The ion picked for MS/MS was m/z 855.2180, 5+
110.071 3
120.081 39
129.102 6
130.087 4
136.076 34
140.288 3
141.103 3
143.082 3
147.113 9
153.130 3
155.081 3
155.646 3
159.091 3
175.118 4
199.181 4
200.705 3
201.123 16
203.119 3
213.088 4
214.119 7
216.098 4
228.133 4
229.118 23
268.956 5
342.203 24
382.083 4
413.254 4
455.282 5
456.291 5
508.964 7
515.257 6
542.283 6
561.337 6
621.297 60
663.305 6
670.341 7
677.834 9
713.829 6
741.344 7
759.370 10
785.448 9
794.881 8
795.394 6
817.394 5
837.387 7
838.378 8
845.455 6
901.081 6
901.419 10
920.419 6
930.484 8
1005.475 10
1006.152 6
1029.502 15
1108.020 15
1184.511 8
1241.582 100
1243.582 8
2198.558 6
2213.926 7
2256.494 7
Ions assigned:
- 1241.582: y11
- 621.297: y11^2
- 120.081: imm F
- 136.076: imm Y
- 342.203: b3
- 229.118: b2
- 201.123: a2
- 1029.502: y9
- 1108.020: y20^2
- 1005.475: y27^3
- 901.419: y24^3+i
- 759.370: y13^2
- 677.834: y12^2
- 147.113: y1
- 794.881: y14^2
- 930.484: b9
- 515.257: y9^2
- 129.102: y1-H2O
- 901.081: y24^3
- 455.282: b4
- 216.098: internal-TN
- 228.133: internal-NL
- 213.088: internal-PD
- 130.087: y1-NH3
- 110.071: imm H
- 143.082: internal-AA
Ranked matches:
#1 IDLIEAGAFTNLDVVFMAHPSQENAAYLPDMAEHDVTVK (prob. 0.90)
Modifications: none
Molecular formula: C190H291N47O61S2
Error: -0.4 ppm
Bonds covered: 13 of 38
Protein: Xaa-Arg dipeptidase (PM20D2, Q8IYS1)

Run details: The sample is from Homo sapiens. The digest was prepared with trypsin. Frag. method: HCD.